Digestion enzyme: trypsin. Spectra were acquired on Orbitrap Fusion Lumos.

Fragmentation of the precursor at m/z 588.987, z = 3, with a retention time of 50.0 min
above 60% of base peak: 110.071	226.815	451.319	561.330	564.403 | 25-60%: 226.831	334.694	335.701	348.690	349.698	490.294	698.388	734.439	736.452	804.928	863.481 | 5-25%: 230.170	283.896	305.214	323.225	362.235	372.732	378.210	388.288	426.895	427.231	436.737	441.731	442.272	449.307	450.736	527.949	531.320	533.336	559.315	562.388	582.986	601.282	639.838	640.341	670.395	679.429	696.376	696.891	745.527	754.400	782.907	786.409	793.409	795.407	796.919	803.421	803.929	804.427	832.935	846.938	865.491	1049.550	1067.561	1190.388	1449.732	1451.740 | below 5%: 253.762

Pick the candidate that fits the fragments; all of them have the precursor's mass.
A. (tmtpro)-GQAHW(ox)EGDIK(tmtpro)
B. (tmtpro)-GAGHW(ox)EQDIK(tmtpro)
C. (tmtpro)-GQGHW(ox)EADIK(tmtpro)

Option: A; peptide: (tmtpro)-GQAHW(ox)EGDIK(tmtpro). Matched b and y ions by option: 13 for A, 6 for B and 6 for C.

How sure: 90%
Peak annotations:
110.071 imm. H
305.214 whole tag
349.698 b4++
362.235 b1
441.731 b5-H2O++
450.736 b5++
451.319 y1
490.294 b2
533.336 a3
561.330 b3
564.403 y2
582.986 precursor-H2O+++
601.282 b8++
670.395 a4
679.429 y3
698.388 b4
736.452 y4
865.491 y5
1049.550 y6-H2O
1067.561 y6